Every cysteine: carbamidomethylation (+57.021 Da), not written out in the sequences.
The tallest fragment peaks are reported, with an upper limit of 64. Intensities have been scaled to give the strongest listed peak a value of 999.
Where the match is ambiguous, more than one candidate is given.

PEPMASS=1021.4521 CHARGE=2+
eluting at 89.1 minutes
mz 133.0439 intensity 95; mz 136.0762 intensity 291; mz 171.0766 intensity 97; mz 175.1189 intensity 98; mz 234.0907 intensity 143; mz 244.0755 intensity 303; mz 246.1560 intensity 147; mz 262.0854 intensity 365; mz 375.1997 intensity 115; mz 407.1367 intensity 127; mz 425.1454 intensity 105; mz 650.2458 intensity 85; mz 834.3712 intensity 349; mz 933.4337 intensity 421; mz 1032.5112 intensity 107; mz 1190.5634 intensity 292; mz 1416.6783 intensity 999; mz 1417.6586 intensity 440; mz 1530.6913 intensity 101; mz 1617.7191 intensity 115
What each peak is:
1416.6783	y13
933.4337	y8
262.0854	b2
834.3712	y7
244.0755	b2-H2O
1190.5634	y11
136.0762	Imm-Y
246.1560	y2
234.0907	a2
407.1367	b3-H2O
1617.7191	y15
375.1997	y3
1032.5112	y9
425.1454	b3
1530.6913	y14
175.1189	y1
133.0439	a1
650.2458	y5
Proposed peptide: CTYSNPEGTVVLACDEAR
Probability: 99%
Modifications: only the fixed ones
Molecular formula: C83H132N24O32S2
Theoretical neutral mass: 2040.8881 Da
Intensity explained: 89%
Bonds covered: 12 of 17
Neutral mass: 2040.890 Da
Order not fixed by the main ion series: C1-T2, P6-E7, G8-T9, L12-A13, C14-D15

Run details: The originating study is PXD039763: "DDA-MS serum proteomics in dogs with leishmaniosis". Species sampled: Canis lupus familiaris. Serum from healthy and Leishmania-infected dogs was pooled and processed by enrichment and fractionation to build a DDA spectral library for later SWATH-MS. The sample: material: serum; extract: SCX elution 100 mM NH4HCO3. The sample was digested using trypsin. For these measurements the instrument was Q Exactive.